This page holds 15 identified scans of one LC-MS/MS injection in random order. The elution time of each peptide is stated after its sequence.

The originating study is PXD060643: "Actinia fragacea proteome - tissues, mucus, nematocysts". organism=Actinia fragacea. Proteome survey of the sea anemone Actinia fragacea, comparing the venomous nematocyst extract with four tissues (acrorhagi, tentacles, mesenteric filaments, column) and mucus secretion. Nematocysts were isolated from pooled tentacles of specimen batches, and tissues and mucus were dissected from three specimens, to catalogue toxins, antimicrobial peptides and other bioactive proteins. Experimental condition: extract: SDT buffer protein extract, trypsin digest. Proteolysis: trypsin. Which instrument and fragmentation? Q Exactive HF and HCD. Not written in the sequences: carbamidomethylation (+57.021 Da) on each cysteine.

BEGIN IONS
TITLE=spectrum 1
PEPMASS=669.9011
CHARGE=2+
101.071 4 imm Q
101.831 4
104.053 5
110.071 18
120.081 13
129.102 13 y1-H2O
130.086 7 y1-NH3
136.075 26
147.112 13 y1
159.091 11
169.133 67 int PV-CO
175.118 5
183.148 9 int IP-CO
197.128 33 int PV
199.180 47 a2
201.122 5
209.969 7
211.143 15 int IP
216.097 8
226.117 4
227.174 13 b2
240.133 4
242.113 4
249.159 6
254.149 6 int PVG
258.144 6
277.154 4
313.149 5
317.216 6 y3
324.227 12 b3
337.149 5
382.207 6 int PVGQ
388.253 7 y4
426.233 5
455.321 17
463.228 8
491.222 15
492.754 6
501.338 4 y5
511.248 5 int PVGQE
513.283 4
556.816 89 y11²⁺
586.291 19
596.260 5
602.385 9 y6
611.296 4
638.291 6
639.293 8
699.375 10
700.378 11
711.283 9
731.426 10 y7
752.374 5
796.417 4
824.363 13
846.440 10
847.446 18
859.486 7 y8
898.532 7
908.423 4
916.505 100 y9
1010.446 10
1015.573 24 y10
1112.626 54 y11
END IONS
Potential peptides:
- IIPVGQETLAGLK	almost certain
Recorded at 49.6 min

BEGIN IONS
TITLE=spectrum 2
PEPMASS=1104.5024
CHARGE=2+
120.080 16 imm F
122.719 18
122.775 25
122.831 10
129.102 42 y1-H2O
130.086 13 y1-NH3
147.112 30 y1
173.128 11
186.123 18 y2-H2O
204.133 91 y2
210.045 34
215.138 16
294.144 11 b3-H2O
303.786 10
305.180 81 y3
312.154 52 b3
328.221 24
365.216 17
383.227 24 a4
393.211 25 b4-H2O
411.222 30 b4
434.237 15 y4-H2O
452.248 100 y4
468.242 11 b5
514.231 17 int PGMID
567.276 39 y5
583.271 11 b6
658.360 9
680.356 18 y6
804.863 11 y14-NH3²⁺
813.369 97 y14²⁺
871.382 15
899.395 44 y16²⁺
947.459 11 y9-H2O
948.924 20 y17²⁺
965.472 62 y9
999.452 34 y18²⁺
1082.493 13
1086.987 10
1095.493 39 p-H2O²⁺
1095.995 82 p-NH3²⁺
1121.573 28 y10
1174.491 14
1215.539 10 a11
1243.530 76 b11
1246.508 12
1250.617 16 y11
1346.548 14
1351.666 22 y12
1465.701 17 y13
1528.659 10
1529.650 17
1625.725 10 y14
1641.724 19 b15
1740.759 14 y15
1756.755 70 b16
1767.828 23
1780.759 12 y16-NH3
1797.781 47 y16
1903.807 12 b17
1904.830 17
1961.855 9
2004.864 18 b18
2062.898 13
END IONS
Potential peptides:
- [Gln->pyro-Glu]-QVTVGDCNTERPGMIDFTGK	almost certain
Recorded at 57.0 min

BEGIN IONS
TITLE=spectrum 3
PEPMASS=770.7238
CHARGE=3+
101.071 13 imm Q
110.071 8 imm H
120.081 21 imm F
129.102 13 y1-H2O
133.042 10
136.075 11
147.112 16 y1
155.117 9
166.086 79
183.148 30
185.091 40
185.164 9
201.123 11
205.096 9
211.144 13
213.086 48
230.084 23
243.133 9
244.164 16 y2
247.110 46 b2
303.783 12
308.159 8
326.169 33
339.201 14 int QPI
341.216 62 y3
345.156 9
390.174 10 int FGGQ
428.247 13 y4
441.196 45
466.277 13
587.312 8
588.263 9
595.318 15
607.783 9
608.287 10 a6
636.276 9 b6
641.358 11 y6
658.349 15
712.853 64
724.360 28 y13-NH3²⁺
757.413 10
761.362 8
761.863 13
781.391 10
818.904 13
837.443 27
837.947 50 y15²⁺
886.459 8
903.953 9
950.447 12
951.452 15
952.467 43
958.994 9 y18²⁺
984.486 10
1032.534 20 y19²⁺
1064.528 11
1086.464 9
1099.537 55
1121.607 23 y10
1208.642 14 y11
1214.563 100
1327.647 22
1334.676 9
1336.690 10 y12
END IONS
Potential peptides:
- VM[Oxidation]FGGQPIQQSPFHVNVSPPK	almost certain
Recorded at 50.1 min

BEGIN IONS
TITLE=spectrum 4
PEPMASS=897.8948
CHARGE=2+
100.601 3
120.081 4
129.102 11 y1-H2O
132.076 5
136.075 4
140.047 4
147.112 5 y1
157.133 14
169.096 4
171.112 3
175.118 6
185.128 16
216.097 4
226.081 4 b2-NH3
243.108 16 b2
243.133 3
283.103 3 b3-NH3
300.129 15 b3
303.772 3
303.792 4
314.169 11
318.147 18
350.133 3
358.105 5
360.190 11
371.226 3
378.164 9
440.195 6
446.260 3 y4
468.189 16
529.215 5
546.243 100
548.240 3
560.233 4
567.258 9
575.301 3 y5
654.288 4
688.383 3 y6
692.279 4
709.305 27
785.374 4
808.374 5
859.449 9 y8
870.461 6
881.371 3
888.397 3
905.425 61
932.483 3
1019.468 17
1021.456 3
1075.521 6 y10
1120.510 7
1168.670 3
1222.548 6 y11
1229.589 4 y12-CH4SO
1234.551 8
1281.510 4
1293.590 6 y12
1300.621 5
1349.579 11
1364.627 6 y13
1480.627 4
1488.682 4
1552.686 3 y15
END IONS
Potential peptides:
- NQGMAAM[Oxidation]SEGNLEDAIK	highly likely
Apparently also in the isolation window: AIEMDNTNPVYPCNR (2+), giving y1 (175.118), b2 (185.128), b3 (314.169), y4 (546.243), b5 (560.233), y5 (709.305), y6 (808.374), y7 (905.425), y8 (1019.468), y9 (1120.510), y10 (1234.551), y11 (1349.579), y12 (1480.627)
Recorded at 38.5 min

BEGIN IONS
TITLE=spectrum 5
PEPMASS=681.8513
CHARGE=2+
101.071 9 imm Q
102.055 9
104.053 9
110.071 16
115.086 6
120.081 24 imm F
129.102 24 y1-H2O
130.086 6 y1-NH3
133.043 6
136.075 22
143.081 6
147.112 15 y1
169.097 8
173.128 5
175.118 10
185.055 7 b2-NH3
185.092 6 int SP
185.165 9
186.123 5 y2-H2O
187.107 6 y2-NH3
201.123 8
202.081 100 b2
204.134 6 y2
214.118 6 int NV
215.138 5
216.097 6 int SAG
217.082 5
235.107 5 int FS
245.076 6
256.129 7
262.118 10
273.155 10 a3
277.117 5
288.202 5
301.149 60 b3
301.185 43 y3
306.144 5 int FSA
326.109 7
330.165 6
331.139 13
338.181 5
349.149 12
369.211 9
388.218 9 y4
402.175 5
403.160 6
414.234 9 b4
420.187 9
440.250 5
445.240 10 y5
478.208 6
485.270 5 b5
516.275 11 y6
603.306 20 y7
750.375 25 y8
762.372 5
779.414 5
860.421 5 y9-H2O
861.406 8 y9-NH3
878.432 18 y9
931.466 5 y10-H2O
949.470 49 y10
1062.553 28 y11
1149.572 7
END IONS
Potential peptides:
- SNVLAQFSAGSPGK	almost certain
Recorded at 40.5 min

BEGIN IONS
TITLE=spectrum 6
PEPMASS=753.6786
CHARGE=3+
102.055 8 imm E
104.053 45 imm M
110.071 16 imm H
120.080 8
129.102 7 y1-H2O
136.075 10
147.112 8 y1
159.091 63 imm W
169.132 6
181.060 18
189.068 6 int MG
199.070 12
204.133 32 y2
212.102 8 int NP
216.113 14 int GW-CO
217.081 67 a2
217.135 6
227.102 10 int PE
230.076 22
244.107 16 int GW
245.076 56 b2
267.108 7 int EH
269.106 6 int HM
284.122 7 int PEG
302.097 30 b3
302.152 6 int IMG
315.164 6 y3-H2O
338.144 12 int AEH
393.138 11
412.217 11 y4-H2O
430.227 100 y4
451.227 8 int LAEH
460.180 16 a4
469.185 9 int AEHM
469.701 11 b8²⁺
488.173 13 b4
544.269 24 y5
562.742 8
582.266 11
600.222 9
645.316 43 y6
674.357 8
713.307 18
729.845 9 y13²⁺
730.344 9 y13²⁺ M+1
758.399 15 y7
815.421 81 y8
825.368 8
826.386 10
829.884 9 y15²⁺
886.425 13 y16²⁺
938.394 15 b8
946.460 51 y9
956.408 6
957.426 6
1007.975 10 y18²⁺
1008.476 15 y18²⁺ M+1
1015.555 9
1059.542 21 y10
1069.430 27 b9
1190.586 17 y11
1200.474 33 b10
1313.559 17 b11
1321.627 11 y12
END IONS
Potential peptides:
- DEGWLAEHMMIMGLTNPEGK	almost certain
Recorded at 74.2 min

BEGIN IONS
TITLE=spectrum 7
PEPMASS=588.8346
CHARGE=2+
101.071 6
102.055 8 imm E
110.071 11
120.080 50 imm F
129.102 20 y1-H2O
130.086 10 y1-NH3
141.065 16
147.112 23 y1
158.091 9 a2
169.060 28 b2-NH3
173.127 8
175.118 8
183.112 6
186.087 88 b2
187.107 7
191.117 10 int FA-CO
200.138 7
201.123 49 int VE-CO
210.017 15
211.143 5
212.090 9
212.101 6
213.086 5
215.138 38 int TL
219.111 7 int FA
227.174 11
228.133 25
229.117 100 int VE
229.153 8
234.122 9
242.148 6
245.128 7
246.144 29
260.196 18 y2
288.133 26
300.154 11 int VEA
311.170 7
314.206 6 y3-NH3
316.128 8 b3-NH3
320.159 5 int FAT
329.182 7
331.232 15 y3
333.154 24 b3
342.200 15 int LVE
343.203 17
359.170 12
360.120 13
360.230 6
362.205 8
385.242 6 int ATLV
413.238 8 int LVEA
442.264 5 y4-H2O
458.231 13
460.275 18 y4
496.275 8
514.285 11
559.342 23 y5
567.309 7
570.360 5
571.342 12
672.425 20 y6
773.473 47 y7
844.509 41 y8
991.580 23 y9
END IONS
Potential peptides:
- ANFATLVEAIK	almost certain
Recorded at 64.1 min

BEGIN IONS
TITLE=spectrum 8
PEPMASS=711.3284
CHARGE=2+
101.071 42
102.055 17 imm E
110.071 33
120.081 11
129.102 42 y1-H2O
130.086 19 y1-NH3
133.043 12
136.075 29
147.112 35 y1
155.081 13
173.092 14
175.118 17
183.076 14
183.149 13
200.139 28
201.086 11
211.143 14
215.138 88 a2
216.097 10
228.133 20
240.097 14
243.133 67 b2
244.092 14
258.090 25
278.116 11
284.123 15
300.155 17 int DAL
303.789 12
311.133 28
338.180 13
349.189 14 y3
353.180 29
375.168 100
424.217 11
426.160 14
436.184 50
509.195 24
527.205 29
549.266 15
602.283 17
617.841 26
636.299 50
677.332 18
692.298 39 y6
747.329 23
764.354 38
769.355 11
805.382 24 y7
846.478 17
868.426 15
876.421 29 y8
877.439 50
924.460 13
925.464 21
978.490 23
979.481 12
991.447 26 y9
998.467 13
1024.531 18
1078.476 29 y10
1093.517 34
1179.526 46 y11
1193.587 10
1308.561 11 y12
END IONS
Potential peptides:
- IETSDALNNDAMK	almost certain
Recorded at 29.1 min

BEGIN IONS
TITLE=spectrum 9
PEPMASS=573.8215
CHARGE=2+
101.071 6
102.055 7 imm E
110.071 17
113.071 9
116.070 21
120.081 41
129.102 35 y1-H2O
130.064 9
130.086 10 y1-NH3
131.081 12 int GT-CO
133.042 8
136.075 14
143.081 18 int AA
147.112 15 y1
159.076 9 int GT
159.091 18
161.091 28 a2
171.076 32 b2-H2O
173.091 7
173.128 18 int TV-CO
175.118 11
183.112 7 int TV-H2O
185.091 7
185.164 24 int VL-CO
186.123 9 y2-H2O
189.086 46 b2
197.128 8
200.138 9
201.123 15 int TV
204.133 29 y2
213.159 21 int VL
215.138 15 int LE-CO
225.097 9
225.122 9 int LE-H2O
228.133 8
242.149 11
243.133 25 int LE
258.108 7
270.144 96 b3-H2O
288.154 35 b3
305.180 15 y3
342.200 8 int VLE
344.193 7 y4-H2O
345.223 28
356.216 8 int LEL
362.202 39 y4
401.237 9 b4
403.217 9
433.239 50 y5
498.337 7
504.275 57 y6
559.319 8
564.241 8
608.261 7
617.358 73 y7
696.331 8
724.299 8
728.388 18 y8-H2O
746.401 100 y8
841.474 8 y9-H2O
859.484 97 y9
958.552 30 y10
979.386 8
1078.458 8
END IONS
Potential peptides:
- STVLELAAGTGK	almost certain
Recorded at 39.1 min

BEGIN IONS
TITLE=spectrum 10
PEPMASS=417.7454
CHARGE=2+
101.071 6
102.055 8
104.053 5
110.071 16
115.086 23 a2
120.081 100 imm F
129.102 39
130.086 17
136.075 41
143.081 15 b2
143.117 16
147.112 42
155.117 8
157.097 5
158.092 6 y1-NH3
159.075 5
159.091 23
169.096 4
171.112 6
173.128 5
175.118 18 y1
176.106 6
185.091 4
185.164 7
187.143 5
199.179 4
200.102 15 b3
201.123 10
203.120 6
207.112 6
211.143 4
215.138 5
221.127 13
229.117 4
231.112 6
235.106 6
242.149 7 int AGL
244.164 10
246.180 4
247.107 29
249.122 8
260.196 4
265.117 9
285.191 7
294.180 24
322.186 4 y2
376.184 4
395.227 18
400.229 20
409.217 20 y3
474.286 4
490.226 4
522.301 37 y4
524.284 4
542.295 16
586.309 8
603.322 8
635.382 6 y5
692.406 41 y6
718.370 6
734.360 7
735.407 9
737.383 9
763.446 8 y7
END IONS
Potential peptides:
- AAGLISFR	almost certain
Recorded at 38.4 min

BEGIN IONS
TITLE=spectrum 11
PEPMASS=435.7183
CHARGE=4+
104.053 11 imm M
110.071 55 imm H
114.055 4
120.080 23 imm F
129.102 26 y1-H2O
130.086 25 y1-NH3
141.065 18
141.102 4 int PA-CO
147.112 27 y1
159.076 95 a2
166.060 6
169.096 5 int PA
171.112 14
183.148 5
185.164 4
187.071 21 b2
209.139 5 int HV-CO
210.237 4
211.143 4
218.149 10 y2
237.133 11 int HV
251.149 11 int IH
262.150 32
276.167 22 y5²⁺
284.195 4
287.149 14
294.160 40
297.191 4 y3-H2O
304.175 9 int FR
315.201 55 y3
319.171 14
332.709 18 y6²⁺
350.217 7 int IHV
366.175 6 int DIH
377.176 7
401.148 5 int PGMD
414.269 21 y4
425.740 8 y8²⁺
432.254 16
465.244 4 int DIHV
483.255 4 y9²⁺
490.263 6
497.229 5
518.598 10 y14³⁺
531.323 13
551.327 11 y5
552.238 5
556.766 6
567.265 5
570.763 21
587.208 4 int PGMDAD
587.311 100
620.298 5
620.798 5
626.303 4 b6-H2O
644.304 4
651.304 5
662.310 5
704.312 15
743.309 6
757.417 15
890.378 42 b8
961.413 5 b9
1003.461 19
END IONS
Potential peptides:
- DAFRPGMDADIHVPAK	almost certain
Recorded at 36.6 min

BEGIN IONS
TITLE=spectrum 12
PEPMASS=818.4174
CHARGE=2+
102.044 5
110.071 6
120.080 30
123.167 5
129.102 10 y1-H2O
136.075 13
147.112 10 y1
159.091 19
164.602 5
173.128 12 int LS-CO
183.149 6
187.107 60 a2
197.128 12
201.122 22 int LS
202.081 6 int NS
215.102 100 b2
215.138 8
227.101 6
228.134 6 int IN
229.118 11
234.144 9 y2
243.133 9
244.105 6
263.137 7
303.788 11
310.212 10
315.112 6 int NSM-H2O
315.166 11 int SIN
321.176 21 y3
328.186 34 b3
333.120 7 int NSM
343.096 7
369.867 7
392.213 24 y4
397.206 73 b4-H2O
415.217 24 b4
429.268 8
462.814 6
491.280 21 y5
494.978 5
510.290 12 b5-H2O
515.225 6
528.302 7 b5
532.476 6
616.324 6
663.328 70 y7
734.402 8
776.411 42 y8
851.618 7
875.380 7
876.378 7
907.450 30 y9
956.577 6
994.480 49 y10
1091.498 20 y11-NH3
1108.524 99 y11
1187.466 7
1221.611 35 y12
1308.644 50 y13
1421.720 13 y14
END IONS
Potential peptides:
- DVLSINSMIGDVASSK	almost certain
Recorded at 70.7 min

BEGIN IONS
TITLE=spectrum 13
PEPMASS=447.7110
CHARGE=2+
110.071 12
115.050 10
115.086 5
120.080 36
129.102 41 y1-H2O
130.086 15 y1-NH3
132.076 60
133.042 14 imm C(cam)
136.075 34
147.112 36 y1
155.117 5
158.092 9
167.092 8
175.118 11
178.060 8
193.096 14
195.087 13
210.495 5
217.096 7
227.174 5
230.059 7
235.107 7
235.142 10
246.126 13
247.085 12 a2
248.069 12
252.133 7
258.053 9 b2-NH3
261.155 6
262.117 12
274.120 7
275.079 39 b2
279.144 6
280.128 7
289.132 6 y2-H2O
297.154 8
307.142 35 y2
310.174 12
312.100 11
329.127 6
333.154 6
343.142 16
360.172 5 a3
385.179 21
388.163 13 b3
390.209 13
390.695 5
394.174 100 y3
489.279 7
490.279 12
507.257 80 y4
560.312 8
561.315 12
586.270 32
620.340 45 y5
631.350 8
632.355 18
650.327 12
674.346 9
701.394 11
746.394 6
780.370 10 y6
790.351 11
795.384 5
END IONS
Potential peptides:
- NCLISCK	almost certain
Recorded at 16.2 min

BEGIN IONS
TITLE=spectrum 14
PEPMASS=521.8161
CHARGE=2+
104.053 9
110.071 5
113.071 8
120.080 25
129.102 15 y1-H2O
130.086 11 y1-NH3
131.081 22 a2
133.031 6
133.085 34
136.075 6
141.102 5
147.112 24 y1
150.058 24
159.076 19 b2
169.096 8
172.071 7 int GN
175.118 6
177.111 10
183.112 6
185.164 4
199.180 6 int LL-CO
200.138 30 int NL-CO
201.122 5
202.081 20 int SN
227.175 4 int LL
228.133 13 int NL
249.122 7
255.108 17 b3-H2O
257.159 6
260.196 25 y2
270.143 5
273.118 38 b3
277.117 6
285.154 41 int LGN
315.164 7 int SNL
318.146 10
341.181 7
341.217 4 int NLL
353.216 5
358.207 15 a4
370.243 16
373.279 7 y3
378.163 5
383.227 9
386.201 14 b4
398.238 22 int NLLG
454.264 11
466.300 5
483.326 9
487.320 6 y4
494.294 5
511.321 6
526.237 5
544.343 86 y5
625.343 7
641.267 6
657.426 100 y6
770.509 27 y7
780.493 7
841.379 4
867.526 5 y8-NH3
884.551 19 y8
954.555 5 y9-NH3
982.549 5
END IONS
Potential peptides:
- ASNLLGNILK	almost certain
Recorded at 52.5 min

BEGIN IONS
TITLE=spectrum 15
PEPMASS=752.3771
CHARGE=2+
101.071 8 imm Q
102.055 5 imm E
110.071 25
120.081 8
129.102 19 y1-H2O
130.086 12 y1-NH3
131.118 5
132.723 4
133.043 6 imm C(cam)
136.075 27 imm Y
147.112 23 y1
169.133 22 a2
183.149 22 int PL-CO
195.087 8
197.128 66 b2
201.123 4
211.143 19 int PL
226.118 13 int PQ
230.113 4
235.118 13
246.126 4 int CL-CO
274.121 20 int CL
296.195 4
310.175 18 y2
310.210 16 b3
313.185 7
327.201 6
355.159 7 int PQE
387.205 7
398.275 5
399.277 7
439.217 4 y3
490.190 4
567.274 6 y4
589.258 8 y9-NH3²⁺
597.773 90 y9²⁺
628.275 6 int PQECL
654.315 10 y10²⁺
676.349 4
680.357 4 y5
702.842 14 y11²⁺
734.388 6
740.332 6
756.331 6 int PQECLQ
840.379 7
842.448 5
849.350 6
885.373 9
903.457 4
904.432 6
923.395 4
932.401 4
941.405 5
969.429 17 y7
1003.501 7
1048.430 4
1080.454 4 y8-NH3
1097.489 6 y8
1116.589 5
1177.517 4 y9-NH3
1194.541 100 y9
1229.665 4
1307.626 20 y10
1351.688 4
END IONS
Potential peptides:
- VPLPQECLQEYK	almost certain
Recorded at 42.1 min